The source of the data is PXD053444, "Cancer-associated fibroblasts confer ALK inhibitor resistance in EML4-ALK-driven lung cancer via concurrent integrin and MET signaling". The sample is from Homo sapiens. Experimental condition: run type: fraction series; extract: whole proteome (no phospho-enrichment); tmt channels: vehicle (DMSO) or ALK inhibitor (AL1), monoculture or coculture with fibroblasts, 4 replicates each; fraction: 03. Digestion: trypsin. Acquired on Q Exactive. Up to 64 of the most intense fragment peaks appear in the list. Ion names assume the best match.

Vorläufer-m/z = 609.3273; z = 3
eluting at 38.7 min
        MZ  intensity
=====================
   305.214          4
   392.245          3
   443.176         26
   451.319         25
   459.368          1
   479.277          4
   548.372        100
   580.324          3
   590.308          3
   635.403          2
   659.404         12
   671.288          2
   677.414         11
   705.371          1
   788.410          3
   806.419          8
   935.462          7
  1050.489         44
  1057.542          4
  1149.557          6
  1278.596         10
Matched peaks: 451.319 is y1 +K(+304.21) | 548.372 is y2 +P | 677.414 is y3 +E | 392.245 is b1 +(+304.21)-S | 479.277 is b2 +S | 705.371 is b4 +EP | 806.419 is b5 +T | 935.462 is b6 +E | 1050.489 is b7 +D | 1149.557 is b8 +V | 1278.596 is b9 +E | 659.404 is y3-H2O | 590.308 is b3-H2O | 788.410 is b5-H2O | 580.324 is a3 | 443.176 is int. PTED | 671.288 is int. PTEDVE | 305.214 is whole tag
First choice: (+304.21)-SSEPTEDVEPK(+304.21) - 99%
Modifications: a TMTpro tag on the N-terminus and a TMTpro tag on K11
Calculated monoisotopic mass: 1824.9602 Da
Error: -0.1 ppm
Matched intensity: 97%
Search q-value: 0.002
Source protein: Trans-Golgi network integral membrane protein 2 (TGOLN2, O43493)
Residues: 314-324
Organism: Homo sapiens
Precursor neutral mass: 1824.960 Da